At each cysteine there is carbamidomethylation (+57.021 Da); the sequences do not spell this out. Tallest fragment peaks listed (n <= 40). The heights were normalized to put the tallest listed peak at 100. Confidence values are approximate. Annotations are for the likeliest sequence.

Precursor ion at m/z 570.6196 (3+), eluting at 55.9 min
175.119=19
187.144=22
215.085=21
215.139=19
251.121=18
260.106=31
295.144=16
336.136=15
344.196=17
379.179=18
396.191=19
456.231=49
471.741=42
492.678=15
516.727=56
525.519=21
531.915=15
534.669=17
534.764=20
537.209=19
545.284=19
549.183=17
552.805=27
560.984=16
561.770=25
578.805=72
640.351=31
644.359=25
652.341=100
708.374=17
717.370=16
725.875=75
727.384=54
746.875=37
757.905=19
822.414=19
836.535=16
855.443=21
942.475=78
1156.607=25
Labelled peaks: 175.119 y1 +R; 456.231 y4 +SHG; 640.351 y6 +AL; 727.384 y7 +S; 855.443 y8 +Q; 942.475 y9 +S; 471.741 y9++; 1156.607 y11 +TI; 578.805 y11++; 652.341 y12++ +F; 725.875 y13++ +F; 260.106 b3 +AGM; 187.144 internal-TI-CO; 215.139 internal-TI; 295.144 internal-FF; 336.136 internal-GMF; 396.191 internal-FFT
Possible peptides:
1. AGMFFTISQSALSHGR, 0.99
Molecular formula: C75H116N22O22S; Share of listed intensity explained: 58%; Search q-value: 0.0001; Protein match: Protein kinase domain-containing protein (TGME49_245580, S8ERI8); Protein's organism: Toxoplasma gondii; Measured neutral mass: 1708.837 Da; Residues the ladder does not order: A1-M3, T6-I7, A11-L12, S13-G15

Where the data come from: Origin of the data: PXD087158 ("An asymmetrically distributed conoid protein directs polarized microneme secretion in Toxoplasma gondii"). Species sampled: Toxoplasma gondii ME49. Conditions of this sample: extract: streptavidin enrichment of biotinylated proteins, in-gel tryptic digest. The peptides come from proteins digested with trypsin.